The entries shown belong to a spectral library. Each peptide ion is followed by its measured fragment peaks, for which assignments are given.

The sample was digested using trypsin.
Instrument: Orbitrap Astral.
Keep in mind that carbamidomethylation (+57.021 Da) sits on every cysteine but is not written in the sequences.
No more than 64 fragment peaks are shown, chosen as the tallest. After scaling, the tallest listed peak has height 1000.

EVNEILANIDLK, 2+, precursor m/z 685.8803
(120.081, 75),(129.102, 90) <y1-H2O+>,(147.113, 141) <y1+>,(183.112, 234),(201.123, 974) <a2+>,(211.108, 225) <b2-H2O+>
(216.097, 100) <int NE-CO>,(221.084, 84),(226.082, 93) <int NE-H2O>,(229.118, 318) <b2+>,(244.092, 827) <int NE>,(260.197, 198) <y2+>
(325.150, 403) <b3-H2O+>,(341.017, 92),(343.014, 111),(343.160, 226) <b3+>,(356.070, 87),(357.068, 75)
(357.176, 211) <int NEI>,(375.223, 129) <y3+>,(430.089, 89),(431.085, 171),(437.165, 128),(454.192, 498) <b4-H2O+>
(472.203, 336) <b4+>,(522.254, 104),(527.282, 231),(540.268, 87),(557.293, 76) <a5+>,(567.277, 170) <b5-H2O+>
(585.288, 132) <b5+>,(602.349, 209) <y5+>,(656.350, 86),(673.386, 661) <y6+>,(786.471, 1000) <y7+>,(899.556, 425) <y8+>
(1028.599, 163) <y9+>,(1142.639, 314) <y10+>
P(correct): 0.99

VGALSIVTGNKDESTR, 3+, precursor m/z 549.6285
(129.102, 205) <a2+>,(157.097, 579) <b2+>,(157.133, 165),(173.128, 215) <int LS-CO>,(175.119, 121) <y1+>,(183.112, 100) <int LS-H2O>
(201.123, 335) <int LS>,(228.134, 576) <b3+>,(251.150, 98),(311.171, 253),(313.223, 170),(492.241, 236) <y4+>
(504.240, 396) <y9++>,(553.774, 692) <y10++>,(607.268, 140) <y5+>,(610.315, 244) <y11++>,(653.832, 925) <y12++>,(710.374, 420) <y13++>
(745.892, 248) <y14++>,(765.399, 100) <y15-H2O++>,(774.403, 1000) <y15++>,(906.426, 295) <y8+>,(1007.474, 712) <y9+>,(1106.540, 406) <y10+>
P(correct): 0.99

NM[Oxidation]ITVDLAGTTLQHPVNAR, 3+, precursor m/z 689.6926
(170.092, 194),(181.060, 315),(262.085, 1000) <b2+>,(316.149, 168) <int TVD>,(375.168, 183) <b3+>,(556.319, 445) <y5+>
(597.321, 211) <y11++>,(693.379, 353) <y6+>,(737.888, 159) <y14-H2O++>,(746.894, 495) <y14++>,(796.434, 169) <y15++>,(796.931, 201) <y15++ iso1>
(846.953, 198) <y16++>,(847.454, 284) <y16++ iso1>,(1035.568, 164) <y9+>,(1193.638, 218) <y11+>,(1264.677, 235) <y12+>
P(correct): 0.99

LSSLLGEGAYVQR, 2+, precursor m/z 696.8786
(129.102, 469),(173.128, 193) <a2+>,(201.123, 179) <b2+>,(270.144, 417) <b3-H2O+>,(288.155, 237) <b3+>,(383.229, 171) <b4-H2O+>
(688.365, 185) <precursor-NH3++>,(693.368, 251) <y6+>,(822.409, 190) <y7+>,(879.432, 1000) <y8+>,(992.517, 254) <y9+>
P(correct): 0.99